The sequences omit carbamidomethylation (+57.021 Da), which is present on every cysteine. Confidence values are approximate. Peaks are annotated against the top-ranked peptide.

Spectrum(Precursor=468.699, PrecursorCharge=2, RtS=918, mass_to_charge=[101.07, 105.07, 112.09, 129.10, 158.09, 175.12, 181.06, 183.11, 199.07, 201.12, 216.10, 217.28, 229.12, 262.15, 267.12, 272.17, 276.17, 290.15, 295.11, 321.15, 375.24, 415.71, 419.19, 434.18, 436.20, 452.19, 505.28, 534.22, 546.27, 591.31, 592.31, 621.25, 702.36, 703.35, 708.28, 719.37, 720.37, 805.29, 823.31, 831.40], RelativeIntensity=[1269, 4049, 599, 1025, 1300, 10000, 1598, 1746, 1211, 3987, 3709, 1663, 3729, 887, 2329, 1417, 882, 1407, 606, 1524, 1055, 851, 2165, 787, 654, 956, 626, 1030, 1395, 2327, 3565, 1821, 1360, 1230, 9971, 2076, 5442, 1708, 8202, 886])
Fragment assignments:
112.09 imm. R-NH3
158.09 y1-NH3
175.12 y1
201.12 a2
229.12 b2
290.15 y2
419.19 y3
534.22 y4
621.25 y5
708.28 y6
805.29 y7-H2O
823.31 y7
Assignment: IDSSDEDR, firm
Modifications: none
Formula: C35H57N11O19
Share of listed intensity explained: 49%
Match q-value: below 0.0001
Protein: Synaptojanin-1 (SYNJ1, O43426)
Residues: 108-115
Species: Homo sapiens
Precursor neutral mass: 935.383 Da

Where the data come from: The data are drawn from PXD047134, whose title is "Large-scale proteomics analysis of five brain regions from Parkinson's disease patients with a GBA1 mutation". The sample derives from Homo sapiens. Sample conditions: material: brain tissue; clinical group: idiopathic Parkinson's disease. Protein digestion was performed with trypsin. Instrument: Q Exactive HF; fragmentation: HCD.